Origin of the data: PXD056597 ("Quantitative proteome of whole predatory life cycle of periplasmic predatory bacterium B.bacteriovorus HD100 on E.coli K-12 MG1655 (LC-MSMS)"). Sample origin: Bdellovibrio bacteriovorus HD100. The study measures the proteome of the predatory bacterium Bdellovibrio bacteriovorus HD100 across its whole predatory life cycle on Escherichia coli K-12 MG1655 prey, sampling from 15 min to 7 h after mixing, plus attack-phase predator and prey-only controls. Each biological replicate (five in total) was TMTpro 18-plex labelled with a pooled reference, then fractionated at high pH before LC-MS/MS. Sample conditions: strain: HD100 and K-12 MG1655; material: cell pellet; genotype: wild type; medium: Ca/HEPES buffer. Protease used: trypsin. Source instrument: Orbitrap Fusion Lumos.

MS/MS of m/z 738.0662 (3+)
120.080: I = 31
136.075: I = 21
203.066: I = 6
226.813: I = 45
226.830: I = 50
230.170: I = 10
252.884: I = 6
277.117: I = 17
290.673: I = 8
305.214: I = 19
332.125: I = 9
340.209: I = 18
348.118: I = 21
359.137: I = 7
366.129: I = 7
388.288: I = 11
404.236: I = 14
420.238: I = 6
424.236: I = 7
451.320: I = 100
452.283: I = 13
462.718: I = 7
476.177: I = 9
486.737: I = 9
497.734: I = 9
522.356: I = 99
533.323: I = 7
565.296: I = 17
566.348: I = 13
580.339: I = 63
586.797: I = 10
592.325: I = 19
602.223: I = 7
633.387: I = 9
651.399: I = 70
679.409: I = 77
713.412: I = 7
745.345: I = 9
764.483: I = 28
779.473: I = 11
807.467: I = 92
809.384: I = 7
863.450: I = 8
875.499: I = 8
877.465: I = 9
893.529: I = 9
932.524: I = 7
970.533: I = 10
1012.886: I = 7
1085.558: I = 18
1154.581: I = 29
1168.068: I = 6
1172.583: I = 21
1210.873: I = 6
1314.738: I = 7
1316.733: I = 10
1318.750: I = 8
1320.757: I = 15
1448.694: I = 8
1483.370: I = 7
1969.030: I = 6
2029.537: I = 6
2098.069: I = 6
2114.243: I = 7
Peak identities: 451.320 (y1+) | 522.356 (y2+) | 651.399 (y3+) | 764.483 (y4+) | 893.529 (y5+) | 452.283 (b1+) | 580.339 (b2+) | 679.409 (b3+) | 807.467 (b4+) | 970.533 (b5+) | 1085.558 (b6+) | 1172.583 (b7+) | 1448.694 (b9+) | 633.387 (y3-H2O+) | 1154.581 (b7-H2O+) | 779.473 (a4+) | 203.066 (int. DS) | 277.117 (int. FE) | 348.118 (int. YDS-H2O) | 366.129 (int. YDS) | 120.080 (Imm-F) | 136.075 (Imm-Y) | 305.214 (cleaved tag)
Proposed peptides:
  [TMTpro]-FQVQYDSFELEAK[TMTpro] (very strong)
Modifications: a TMTpro tag on the N-terminus and a TMTpro tag on K13; Elemental formula: C90[13C]14H156N18[15N]4O30; Precursor mass error: +2.7 ppm; Backbone bonds with an ion: 12 of 12; From protein: Osmotically inducible protein OsmC (yhfA, Q6MNU5)